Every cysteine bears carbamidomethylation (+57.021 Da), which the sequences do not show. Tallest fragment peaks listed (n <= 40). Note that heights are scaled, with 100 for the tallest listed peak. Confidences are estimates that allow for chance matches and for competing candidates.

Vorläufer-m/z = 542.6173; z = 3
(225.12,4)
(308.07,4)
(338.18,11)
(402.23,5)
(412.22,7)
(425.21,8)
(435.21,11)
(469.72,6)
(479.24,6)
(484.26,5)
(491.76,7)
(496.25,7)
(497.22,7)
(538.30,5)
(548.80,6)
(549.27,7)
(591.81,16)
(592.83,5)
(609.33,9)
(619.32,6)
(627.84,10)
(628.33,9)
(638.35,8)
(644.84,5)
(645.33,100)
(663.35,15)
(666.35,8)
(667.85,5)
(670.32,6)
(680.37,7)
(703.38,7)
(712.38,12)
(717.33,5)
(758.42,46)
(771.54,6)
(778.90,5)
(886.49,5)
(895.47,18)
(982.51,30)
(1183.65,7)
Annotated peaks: 435.21 y3 +MER, 645.33 y5 +PL, 758.42 y6 +L, 895.47 y7 +H, 982.51 y8 +S, 491.76 y8(2+), 591.81 y10(2+) +SL, 712.38 y13(2+) +VAA, 703.38 y13-H2O(2+), 425.21 internal-SLSH
First choice: AMVAASLSHLPLMER (near certain, 99%)
Formula: C70H120N20O20S2
Mass error: -7.9 ppm
Bonds covered: 7 of 14
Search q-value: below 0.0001
From protein: Apolipoprotein M (A0A8D0DDP5)
Protein positions: 44-58
Order not fixed by the main ion series: A1-M2, V3-A5, S6-L7, P11-L12, M13-R15

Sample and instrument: Enzymatic digestion was performed using trypsin. Acquisition was done on timsTOF Pro.